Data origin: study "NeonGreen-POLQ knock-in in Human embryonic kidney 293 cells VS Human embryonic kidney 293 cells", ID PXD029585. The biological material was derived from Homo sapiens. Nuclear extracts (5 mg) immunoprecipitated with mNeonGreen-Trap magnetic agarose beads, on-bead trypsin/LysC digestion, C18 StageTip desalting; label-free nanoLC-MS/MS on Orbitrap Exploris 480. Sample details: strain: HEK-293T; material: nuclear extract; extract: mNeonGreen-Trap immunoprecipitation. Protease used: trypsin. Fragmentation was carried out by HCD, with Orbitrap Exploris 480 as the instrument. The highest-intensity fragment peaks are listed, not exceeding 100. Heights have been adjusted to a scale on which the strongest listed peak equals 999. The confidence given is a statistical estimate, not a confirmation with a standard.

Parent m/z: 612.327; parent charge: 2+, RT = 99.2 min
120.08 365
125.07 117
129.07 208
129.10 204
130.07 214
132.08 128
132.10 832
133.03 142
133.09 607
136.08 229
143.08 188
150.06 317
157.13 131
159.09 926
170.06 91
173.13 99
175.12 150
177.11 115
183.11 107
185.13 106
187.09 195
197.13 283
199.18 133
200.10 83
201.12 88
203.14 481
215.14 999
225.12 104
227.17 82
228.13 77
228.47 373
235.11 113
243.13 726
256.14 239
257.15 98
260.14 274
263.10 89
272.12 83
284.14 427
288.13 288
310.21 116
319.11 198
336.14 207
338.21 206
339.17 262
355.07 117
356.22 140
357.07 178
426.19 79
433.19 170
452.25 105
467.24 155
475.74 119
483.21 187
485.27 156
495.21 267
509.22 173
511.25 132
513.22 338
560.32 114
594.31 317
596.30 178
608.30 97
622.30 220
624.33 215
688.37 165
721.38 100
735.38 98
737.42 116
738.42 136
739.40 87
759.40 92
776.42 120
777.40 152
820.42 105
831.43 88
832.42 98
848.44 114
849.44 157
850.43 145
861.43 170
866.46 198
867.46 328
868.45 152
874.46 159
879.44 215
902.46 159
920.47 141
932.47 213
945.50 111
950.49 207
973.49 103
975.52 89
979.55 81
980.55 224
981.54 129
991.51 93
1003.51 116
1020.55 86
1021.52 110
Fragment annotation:
y1+ +L 132.10
y2+ +A 203.14
y9+ 868.45
y10+ +I 981.54
b2+ +EL 243.13
b3+ +I 356.22
b4+ +E[+23.9581] 509.22
b5+ +I 622.30
b6+ +I 735.38
b8+ +SG 879.44
b9+ +A 950.49
b10+ +A 1021.52
y2-H2O+ 185.13
y9-H2O+ 850.43
b2-H2O+ 225.12
b3-H2O+ 338.21
b8-H2O+ 861.43
b9-H2O+ 932.47
b10-H2O+ 1003.51
a2+ 215.14
a5+ 594.31
internal GAA 200.10
Match: ELIEIISGAAAL with an aluminium ion in place of three protons (+23.958 Da) (unlocalised)
Confidence: 90%
Protein match: ATP synthase F(1) complex subunit gamma, mitochondrial (ATP5F1C, P36542)
Protein's organism: Homo sapiens